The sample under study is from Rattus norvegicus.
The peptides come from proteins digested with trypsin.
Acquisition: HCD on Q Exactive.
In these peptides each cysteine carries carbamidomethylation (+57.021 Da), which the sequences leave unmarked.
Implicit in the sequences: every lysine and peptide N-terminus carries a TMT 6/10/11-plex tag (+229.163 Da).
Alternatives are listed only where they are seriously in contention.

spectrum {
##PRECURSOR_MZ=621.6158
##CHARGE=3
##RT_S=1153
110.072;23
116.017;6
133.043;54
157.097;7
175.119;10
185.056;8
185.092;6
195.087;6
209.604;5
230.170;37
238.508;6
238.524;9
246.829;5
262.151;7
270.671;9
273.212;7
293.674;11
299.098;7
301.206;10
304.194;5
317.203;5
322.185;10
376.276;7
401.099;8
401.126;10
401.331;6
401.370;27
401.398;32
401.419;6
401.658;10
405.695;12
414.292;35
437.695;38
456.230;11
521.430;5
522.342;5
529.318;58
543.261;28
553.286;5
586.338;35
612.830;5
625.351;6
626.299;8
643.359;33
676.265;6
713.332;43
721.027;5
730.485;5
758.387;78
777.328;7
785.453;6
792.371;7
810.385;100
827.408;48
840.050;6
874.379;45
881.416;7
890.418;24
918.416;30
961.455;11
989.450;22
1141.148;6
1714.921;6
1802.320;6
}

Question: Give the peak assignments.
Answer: y1 +R = 175.119; y2 +S = 262.151; y4 +GH = 456.230; y5 +S = 543.261; y7 +SM[Oxidation] = 777.328; y8 +P = 874.379; y8^2+ = 437.695; b1 +A = 301.206; b2 +L = 414.292; b3 +D = 529.318; b4 +G = 586.338; b5 +G = 643.359; b6 +D = 758.387; b7 +C = 918.416; b8 +A = 989.450; y6-CH4SO = 626.299; y7-CH4SO = 713.332; y8-CH4SO = 810.385; y8-CH4SO^2+ = 405.695; y9-CH4SO = 881.416; b5-H2O = 625.351; a1 = 273.212; a7 = 890.418; a8 = 961.455; internal PS-CO = 157.097; internal PS = 185.092; internal GH = 195.087; H immonium = 110.072; C(cam) immonium = 133.043; cleaved tag = 230.170

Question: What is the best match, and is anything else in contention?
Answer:
1) ALDGGDCAPSM[Oxidation]SGHSR | 99%

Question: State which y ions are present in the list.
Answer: y1, y2, y4, y5, y7 and y8.